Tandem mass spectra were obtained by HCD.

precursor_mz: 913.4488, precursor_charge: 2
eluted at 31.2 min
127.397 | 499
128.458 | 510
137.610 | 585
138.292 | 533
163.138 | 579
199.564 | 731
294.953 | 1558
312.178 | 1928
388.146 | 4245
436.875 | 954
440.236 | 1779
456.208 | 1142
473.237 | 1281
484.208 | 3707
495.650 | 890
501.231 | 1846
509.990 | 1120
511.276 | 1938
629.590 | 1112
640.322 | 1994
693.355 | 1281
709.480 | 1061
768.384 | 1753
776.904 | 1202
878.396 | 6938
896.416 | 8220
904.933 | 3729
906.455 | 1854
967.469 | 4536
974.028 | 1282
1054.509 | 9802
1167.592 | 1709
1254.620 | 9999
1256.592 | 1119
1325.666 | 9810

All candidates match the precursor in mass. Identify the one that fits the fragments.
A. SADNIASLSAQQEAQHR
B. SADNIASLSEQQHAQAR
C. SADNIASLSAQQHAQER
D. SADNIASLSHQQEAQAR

Pick A, SADNIASLSAQQEAQHR. Matched b and y ions per candidate: 14 for A, 8 for B, 11 for C and 8 for D.

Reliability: confident
Fragment ions:
m/z 1254.620: y11
m/z 1325.666: y12
m/z 1054.509: y9
m/z 896.416: y7
m/z 967.469: y8
m/z 388.146: b4
m/z 904.933: precursor-NH3++
m/z 484.208: b5-NH3
m/z 640.322: y5
m/z 511.276: y4
m/z 312.178: y2
m/z 501.231: b5
m/z 440.236: y3
m/z 768.384: y6
m/z 1167.592: y10
m/z 473.237: a5
m/z 776.904: y14++